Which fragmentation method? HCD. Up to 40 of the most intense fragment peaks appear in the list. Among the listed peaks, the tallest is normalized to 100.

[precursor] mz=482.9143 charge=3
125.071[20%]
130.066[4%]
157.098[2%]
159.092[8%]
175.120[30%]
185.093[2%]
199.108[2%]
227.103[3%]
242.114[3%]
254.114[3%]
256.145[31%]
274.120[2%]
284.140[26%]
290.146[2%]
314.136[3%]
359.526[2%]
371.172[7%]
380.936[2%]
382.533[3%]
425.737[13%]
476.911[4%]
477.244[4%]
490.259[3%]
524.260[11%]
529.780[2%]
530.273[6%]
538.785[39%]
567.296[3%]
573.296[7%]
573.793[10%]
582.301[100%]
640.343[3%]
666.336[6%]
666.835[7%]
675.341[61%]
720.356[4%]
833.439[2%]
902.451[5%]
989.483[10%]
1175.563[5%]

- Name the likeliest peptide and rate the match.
  PWSPELGRPHDR
Probability correct: 0.99

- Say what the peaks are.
  SP-CO internal at 157.098, imm. W at 159.092, y1 at 175.120, SP internal at 185.093, PE-CO internal at 199.108, PE internal at 227.103, a2 at 256.145, WS internal at 274.120, b2 at 284.140, y2 at 290.146, SPE internal at 314.136, y9+++ at 359.526, b3 at 371.172, y7++ at 425.737, prec-H2O+++ at 476.911, prec-H2O+++ 13C at 477.244, y8++ at 490.259, y4 at 524.260, y9-H2O++ at 529.780, y9-NH3++ at 530.273, y9++ at 538.785, y10-H2O++ at 573.296, y10-NH3++ at 573.793, y10++ at 582.301, y11-H2O++ at 666.336, y11-H2O++ 13C at 666.835, y11++ at 675.341, y6-NH3 at 720.356, y7-NH3 at 833.439